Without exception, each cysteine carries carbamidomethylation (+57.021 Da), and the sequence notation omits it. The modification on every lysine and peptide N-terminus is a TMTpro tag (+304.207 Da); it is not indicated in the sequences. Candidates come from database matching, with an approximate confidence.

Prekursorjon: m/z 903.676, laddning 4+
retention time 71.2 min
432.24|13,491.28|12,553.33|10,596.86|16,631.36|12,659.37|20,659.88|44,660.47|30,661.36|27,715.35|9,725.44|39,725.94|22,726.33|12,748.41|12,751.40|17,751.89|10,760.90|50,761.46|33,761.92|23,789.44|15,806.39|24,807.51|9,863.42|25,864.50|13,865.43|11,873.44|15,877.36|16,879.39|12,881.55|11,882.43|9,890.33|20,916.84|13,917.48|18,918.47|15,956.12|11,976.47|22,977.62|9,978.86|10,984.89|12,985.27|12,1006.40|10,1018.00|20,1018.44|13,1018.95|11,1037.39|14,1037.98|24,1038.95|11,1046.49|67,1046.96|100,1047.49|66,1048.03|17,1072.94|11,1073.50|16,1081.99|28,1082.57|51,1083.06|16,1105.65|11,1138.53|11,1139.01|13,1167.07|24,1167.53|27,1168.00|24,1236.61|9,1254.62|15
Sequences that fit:
  ADPAFGLESSGIAGTTSDEPERIEESGNDEAR | 0.99
Intensity explained: 36%
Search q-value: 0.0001
Species: Homo sapiens
Residues the ladder does not order: A1-D2, P3-A4, E8-S10, S17-E19, P20-I23, S26-R32
Assignments:
ion	m/z
y7	748.41
y8 +E	877.36
y9 +E	1006.40
y13^2	751.40
y16^2 +SDE	916.84
y18^2 +TT	1018.00
y19^2 +G	1046.49
y20^2 +A	1081.99
y21^2 +I	1139.01
y22^2 +G	1167.53
b2 +AD	491.28
b4 +PA	659.37
b5 +F	806.39
b6 +G	863.42
b7 +L	976.47
b12^2	725.44
b13^2 +A	760.90
b16^2 +GTT	890.33
b16-H2O^2	881.55
b5+i	807.51
b6+i	864.50
b7+i	977.62

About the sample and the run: The specimen is from Homo sapiens. The protein sample was treated with trypsin for digestion. The mass spectrometer used was Orbitrap Fusion Lumos, with CID as the fragmentation method. Fragment m/z values are accurate only to about 0.5.